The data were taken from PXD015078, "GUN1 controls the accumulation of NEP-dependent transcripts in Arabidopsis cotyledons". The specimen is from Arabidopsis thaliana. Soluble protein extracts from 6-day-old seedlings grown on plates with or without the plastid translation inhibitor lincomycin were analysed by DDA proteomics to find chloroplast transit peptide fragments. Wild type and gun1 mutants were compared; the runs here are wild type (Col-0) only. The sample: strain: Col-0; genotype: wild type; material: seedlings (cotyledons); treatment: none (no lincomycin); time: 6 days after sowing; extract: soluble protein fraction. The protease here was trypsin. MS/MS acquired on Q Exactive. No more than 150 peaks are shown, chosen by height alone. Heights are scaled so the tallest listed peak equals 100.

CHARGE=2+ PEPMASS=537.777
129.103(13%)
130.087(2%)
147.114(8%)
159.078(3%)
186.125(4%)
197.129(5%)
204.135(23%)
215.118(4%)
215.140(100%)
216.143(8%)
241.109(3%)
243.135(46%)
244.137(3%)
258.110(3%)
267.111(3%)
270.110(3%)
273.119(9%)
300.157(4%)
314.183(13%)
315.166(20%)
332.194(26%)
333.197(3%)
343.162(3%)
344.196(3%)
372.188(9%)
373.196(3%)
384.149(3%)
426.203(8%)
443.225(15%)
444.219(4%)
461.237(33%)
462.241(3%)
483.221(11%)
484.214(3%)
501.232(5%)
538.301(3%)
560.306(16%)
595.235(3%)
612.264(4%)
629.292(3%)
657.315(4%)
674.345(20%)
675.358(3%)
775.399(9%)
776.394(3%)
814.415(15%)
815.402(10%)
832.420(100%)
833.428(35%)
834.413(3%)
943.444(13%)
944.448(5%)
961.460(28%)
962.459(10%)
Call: LEGTNVEQGK (99%)
Explained intensity: 86%; Backbone bonds with an ion: 9 of 9; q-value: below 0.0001; Measured neutral mass: 1073.539 Da; Residues whose order the peaks leave open: none
Peaks accounted for: y1 at 147.114; y2 at 204.135; y3 at 332.194; y4 at 461.237; y5 at 560.306; y6 at 674.345; y7 at 775.399; y8 at 832.420; y9 at 961.460; b2 at 243.135; b3 at 300.157; y1-H2O at 129.103; y1-NH3 at 130.087; y2-H2O at 186.125; y3-H2O at 314.183; y3-NH3 at 315.166; y4-H2O at 443.225; y8-H2O at 814.415; y9-H2O at 943.444; a2 at 215.140; internal GT at 159.078; internal EQ at 258.110; internal GTN at 273.119; internal NVE at 343.162; internal GTNV at 372.188; a2 iso1 at 216.143; b2 iso1 at 244.137; y3 iso1 at 333.197; y4 iso1 at 462.241; y8 iso1 at 833.428; y9-H2O iso1 at 944.448; y9 iso1 at 962.459